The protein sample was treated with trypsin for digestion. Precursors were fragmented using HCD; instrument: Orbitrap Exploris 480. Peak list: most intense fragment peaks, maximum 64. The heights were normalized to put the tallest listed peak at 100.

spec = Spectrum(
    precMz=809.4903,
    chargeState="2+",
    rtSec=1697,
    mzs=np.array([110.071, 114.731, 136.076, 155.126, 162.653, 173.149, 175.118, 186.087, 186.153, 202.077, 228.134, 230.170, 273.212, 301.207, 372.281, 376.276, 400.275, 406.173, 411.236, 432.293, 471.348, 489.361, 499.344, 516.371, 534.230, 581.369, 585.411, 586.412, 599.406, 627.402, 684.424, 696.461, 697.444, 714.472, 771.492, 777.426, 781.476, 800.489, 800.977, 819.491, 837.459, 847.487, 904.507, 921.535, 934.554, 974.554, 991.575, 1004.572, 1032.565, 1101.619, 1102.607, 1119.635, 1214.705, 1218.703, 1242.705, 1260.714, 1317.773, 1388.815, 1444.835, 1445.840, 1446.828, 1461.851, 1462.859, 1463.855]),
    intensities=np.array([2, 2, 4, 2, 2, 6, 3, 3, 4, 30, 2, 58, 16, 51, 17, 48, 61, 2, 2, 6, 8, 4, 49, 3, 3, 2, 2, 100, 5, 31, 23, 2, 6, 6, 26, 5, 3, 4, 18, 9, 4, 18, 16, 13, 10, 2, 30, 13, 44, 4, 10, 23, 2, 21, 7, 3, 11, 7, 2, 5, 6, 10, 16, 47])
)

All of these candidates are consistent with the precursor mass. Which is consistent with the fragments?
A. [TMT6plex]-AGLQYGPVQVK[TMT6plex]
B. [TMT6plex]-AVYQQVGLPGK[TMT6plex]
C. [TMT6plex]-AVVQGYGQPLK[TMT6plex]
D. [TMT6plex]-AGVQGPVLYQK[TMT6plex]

C

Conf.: secure
Interpreted peaks: imm(Y) 136.076 | internal QG 186.087 | internal VQ 228.134 | cleaved tag 230.170 | a1 273.212 | b1 301.207 | a2 372.281 | y1 376.276 | b2 400.275 | internal QGYG 406.173 | a3 471.348 | y2 489.361 | b3 499.344 | y3 586.412 | a4 599.406 | b4 627.402 | b5 684.424 | y4-H2O 696.461 | y4-NH3 697.444 | y4 714.472 | y5 771.492 | p-H2O(2+) 800.489 | p-NH3(2+) 800.977 | a6 819.491 | b6 847.487 | b7 904.507 | y6 934.554 | y7-NH3 974.554 | y7 991.575 | a8 1004.572 | b8 1032.565 | y8-NH3 1102.607 | y8 1119.635 | a10 1214.705 | y9 1218.703 | b10 1242.705 | y10 1317.773